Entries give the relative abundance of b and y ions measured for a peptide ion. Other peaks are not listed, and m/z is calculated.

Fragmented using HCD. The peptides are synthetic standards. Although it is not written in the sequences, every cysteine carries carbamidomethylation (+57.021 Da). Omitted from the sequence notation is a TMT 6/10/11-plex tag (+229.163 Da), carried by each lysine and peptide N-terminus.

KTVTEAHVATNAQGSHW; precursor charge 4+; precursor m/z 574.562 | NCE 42
205.097,3 [y1]
294.218,2 [b1²⁺]
342.156,16 [y2]
343.156,4 [y6²⁺]
344.742,3 [b2²⁺]
394.276,8 [b3²⁺]
409.248,17 [b7³⁺]
429.188,3 [y3]
442.271,5 [b8³⁺]
444.800,13 [b4²⁺]
465.950,4 [b9³⁺]
486.210,6 [y4]
509.321,94 [b5²⁺]
537.647,3 [b11³⁺]
544.839,100 [b6²⁺]
561.326,3 [b12³⁺]
587.428,2 [b1]
613.369,19 [b7²⁺]
614.268,1 [y5]
662.903,3 [b8²⁺]
685.305,3 [y6]
698.422,1 [b9²⁺]
787.544,1 [b3]
799.348,2 [y7]
900.396,2 [y8]
971.433,2 [y9]
1017.634,4 [b5]
1088.672,7 [b6]

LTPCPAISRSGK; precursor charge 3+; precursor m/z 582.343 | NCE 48
338.719,2 [y4²⁺]
343.254,73 [b1]
376.276,17 [y1]
382.235,2 [y5²⁺]
433.297,22 [y2]
438.777,2 [y6²⁺]
444.302,100 [b2]
520.329,34 [y3]
522.822,7 [y8²⁺]
541.355,1 [b3]
602.837,4 [y9²⁺]
651.364,7 [y10²⁺]
676.430,1 [y4]
701.385,30 [b4]
701.887,2 [y11²⁺]
763.462,3 [y5]
798.438,2 [b5]
869.475,6 [b6]
1044.636,10 [y8]
1204.667,4 [y9]
1301.720,3 [y10]

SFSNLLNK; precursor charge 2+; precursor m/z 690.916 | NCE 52
317.202,100 [b1]
376.276,24 [y1]
464.271,32 [b2]
490.319,14 [y2]
551.303,34 [b3]
603.403,6 [y3]
665.346,49 [b4]
716.487,1 [y4]
778.430,7 [b5]

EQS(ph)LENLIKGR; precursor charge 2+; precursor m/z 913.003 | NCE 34
175.119,30 [y1]
232.140,25 [y2]
359.213,100 [b1]
487.271,62 [b2]
589.398,29 [y3]
702.482,19 [y4]
815.566,13 [y5]
929.609,47 [y6]
1058.652,19 [y7]
1171.736,39 [y8]

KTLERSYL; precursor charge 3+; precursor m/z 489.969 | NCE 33
132.102,59 [y1]
294.218,44 [b1²⁺]
295.165,22 [y2]
344.742,34 [b2²⁺]
401.284,50 [b3²⁺]
465.805,100 [b4²⁺]
538.298,38 [y4]
667.341,19 [y5]
780.425,12 [y6]
881.473,44 [y7]

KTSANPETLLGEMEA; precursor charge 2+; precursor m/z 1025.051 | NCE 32
219.098,2 [y2]
350.138,5 [y3]
587.428,6 [b1]
593.845,39 [b7²⁺]
644.369,100 [b8²⁺]
649.286,2 [y6]
688.476,3 [b2]
700.911,78 [b9²⁺]
757.453,36 [b10²⁺]
775.508,3 [b3]
785.964,32 [b11²⁺]
846.545,6 [b4]
850.485,46 [b12²⁺]
916.005,6 [b13²⁺]
960.588,30 [b5]
980.527,9 [b14²⁺]
1089.513,1 [y10]
1186.683,8 [b7]
1287.731,8 [b8]
1400.815,6 [b9]
1513.899,3 [b10]
1570.921,1 [b11]
1699.963,1 [b12]

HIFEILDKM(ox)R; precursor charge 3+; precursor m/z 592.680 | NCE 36
175.119,60 [y1]
184.118,3 [b1²⁺]
240.660,3 [b2²⁺]
314.194,12 [b3²⁺]
322.154,1 [y2]
340.210,42 [y3²⁺]
367.229,89 [b1]
378.716,58 [b4²⁺]
397.723,3 [y4²⁺]
435.258,12 [b5²⁺]
454.265,3 [y5²⁺]
480.313,65 [b2]
510.807,12 [y6²⁺]
549.313,3 [b7²⁺]
575.329,3 [y7²⁺]
627.382,26 [b3]
648.863,7 [y8²⁺]
679.412,3 [y3]
705.405,12 [y9²⁺]
727.942,26 [b8²⁺]
756.424,100 [b4]
794.439,6 [y4]
801.460,15 [b9²⁺]
869.508,35 [b5]
907.523,3 [y5]
982.592,11 [b6]
1020.607,1 [y6]
1097.619,61 [b7]
1296.718,4 [y8]
1409.802,3 [y9]

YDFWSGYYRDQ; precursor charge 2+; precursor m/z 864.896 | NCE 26
147.076,2 [y1]
262.103,3 [y2]
393.234,10 [b1]
401.180,5 [y6²⁺]
508.260,57 [b2]
581.268,3 [y4]
655.329,16 [b3]
734.348,22 [b9²⁺]
791.862,100 [b10²⁺]
801.353,36 [y6]
841.408,14 [b4]
888.385,16 [y7]
928.440,11 [b5]
985.462,11 [b6]
1074.464,12 [y8]
1148.525,16 [b7]
1221.532,61 [y9]
1311.588,8 [b8]
1336.559,19 [y10]

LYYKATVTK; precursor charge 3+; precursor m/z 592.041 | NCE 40
343.254,100 [b1]
376.276,86 [y1]
477.323,84 [y2]
506.318,65 [b2]
513.823,30 [b4²⁺]
549.342,25 [b5²⁺]
553.371,26 [y6²⁺]
576.392,39 [y3]
599.865,46 [b6²⁺]
634.903,39 [y7²⁺]
649.400,21 [b7²⁺]
669.381,39 [b3]
677.440,53 [y4]
699.924,18 [b8²⁺]
716.434,69 [y8²⁺]
748.477,75 [y5]
1097.676,6 [b5]
1105.734,8 [y6]
1198.724,9 [b6]

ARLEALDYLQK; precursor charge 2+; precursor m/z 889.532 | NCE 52
301.207,100 [b1]
376.276,35 [y1]
385.740,4 [b5²⁺]
457.308,42 [b2]
499.795,10 [b7²⁺]
504.334,15 [y2]
570.393,4 [b3]
699.435,35 [b4]
770.472,8 [b5]
883.556,8 [b6]
998.583,31 [b7]

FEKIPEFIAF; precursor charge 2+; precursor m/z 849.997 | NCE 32
166.086,3 [y1]
237.123,4 [y2]
377.239,3 [b1]
506.281,4 [b2]
537.342,2 [b5²⁺]
601.863,53 [b6²⁺]
675.397,100 [b7²⁺]
723.371,5 [y6]
731.939,85 [b8²⁺]
767.458,59 [b9²⁺]
863.539,10 [b3]
976.623,14 [b4]
1193.713,3 [y8]
1202.719,4 [b6]
1322.756,2 [y9]
1349.787,4 [b7]
1462.871,1 [b8]

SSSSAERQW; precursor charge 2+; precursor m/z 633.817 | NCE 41
205.097,16 [y1]
317.202,31 [b1]
404.234,27 [b2]
467.743,59 [b7²⁺]
489.257,43 [y3]
491.266,39 [b3]
531.773,15 [b8²⁺]
578.298,92 [b4]
649.335,100 [b5]
689.337,17 [y5]
776.369,29 [y6]
778.378,94 [b6]
863.401,17 [y7]
950.433,44 [y8]

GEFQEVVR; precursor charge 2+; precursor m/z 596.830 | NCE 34
175.119,89 [y1]
274.187,7 [y2]
287.192,7 [b1]
373.256,27 [y3]
416.234,21 [b2]
502.298,2 [y4]
563.303,20 [b3]
630.357,5 [y5]
691.361,32 [b4]
777.425,22 [y6]
820.404,100 [b5]
906.468,7 [y7]
919.472,60 [b6]
1018.541,33 [b7]

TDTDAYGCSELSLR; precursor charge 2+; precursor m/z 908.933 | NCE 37
175.119,100 [y1]
288.203,11 [y2]
331.218,23 [b1]
375.235,9 [y3]
446.245,70 [b2]
488.319,38 [y4]
547.292,11 [b3]
617.362,4 [y5]
662.319,92 [b4]
704.394,9 [y6]
733.357,58 [b5]
864.424,8 [y7]
896.420,36 [b6]
921.446,23 [y8]
953.441,28 [b7]
1084.509,17 [y9]
1113.472,9 [b8]
1155.546,96 [y10]
1200.504,8 [b9]
1270.573,13 [y11]
1329.547,15 [b10]
1371.621,36 [y12]
1442.631,8 [b11]
1486.648,9 [y13]
1529.663,6 [b12]
1642.747,8 [b13]